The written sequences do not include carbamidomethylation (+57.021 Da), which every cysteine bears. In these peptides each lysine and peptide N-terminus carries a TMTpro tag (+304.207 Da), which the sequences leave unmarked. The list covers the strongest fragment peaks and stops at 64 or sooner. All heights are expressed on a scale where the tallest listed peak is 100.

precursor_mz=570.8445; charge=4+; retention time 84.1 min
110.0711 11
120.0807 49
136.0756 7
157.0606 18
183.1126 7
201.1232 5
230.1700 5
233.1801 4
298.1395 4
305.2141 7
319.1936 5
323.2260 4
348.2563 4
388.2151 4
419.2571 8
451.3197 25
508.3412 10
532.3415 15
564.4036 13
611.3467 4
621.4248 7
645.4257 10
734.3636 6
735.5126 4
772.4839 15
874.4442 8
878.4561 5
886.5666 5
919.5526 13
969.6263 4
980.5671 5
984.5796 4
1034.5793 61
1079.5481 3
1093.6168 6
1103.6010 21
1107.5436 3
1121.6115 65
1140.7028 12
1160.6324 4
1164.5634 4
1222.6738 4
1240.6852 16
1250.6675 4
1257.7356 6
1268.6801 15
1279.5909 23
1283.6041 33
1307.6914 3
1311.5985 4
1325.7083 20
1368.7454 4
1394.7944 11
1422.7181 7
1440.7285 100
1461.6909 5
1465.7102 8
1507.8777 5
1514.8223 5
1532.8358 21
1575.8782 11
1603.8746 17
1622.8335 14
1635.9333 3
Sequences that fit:
  NILQLHDLTTGALLK and a sodium ion in place of a proton (+21.982 Da), position not fixed by the fragments (0.90)
Source protein: Prolyl endopeptidase (Prep, O70196)
Position in protein: 359-373
Measured neutral mass: 2279.349 Da
Interpreted peaks:
110.0711 11 imm. H
120.0807 49 none
136.0756 7 none
157.0606 18 none
183.1126 7 none
201.1232 5 none
230.1700 5 none
233.1801 4 none
298.1395 4 none
305.2141 7 tag ion
319.1936 5 none
323.2260 4 none
348.2563 4 none
388.2151 4 none
419.2571 8 b1
451.3197 25 y1
508.3412 10 none
532.3415 15 b2
564.4036 13 y2
611.3467 4 none
621.4248 7 none
645.4257 10 b3
734.3636 6 none
735.5126 4 none
772.4839 15 none
874.4442 8 none
878.4561 5 none
886.5666 5 b5
919.5526 13 none
969.6263 4 none
980.5671 5 none
984.5796 4 none
1034.5793 61 none
1079.5481 3 none
1093.6168 6 none
1103.6010 21 none
1107.5436 3 none
1121.6115 65 none
1140.7028 12 none
1160.6324 4 b7
1164.5634 4 none
1222.6738 4 none
1240.6852 16 none
1250.6675 4 none
1257.7356 6 y9
1268.6801 15 none
1279.5909 23 none
1283.6041 33 none
1307.6914 3 none
1311.5985 4 none
1325.7083 20 none
1368.7454 4 none
1394.7944 11 y10
1422.7181 7 none
1440.7285 100 none
1461.6909 5 none
1465.7102 8 none
1507.8777 5 y11
1514.8223 5 b11-H2O
1532.8358 21 b11
1575.8782 11 a12
1603.8746 17 b12
1622.8335 14 none
1635.9333 3 y12

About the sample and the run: Sample from Rattus norvegicus. Recorded for this sample: material: hippocampus; time: aged (70 weeks old at start); tmt mix: ethanol gavage and water gavage rats; fraction: 19. Digestion of the proteins employed trypsin. Measurements were performed with Q Exactive HF as the instrument.